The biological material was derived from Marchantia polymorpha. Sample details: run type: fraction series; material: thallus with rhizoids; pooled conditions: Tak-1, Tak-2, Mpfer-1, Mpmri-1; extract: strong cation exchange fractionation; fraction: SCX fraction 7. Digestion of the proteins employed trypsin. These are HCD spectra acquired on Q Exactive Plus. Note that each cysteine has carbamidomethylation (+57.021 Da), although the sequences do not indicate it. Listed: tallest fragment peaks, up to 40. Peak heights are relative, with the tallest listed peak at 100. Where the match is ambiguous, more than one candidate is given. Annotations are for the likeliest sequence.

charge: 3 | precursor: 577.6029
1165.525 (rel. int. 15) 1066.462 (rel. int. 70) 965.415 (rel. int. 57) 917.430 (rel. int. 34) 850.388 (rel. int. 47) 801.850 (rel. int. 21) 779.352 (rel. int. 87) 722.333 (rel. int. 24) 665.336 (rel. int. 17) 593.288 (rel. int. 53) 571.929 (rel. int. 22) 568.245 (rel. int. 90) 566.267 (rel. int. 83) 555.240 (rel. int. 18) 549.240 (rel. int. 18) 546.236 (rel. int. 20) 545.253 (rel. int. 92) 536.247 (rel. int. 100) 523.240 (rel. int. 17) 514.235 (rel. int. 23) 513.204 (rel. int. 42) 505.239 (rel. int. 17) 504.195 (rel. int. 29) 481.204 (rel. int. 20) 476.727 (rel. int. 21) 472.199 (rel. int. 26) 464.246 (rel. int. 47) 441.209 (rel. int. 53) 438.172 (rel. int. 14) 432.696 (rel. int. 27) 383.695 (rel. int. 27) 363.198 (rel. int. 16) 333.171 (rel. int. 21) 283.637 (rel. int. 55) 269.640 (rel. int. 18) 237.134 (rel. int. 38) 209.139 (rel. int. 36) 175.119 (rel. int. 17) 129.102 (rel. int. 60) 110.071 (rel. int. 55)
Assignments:
imm. H: 110.071
y1: 175.119
HV-CO internal: 209.139
HV internal: 237.134
b5^2: 283.637
b6^2: 333.171
y3: 363.198
b7^2: 383.695
b8-NH3^2: 432.696
NDAH internal: 438.172
b8^2: 441.209
y4: 464.246
b9^2: 476.727
b10^2: 505.239
b5-NH3: 549.240
b5: 566.267
parent-NH3^3: 571.929
y5: 593.288
b6: 665.336
y6: 722.333
y7: 779.352
y15^2: 801.850
y8: 850.388
y9: 965.415
y10: 1066.462
y11: 1165.525
Likeliest peptide: KNDAHVTDAGEETTSR, 99%
PTMs: none
Elemental formula: C68H111N23O30
Calculated mass: 1729.7867 Da
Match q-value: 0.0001
Measured neutral mass: 1729.787 Da
Residues the ladder does not order: N2-H5, T14-S15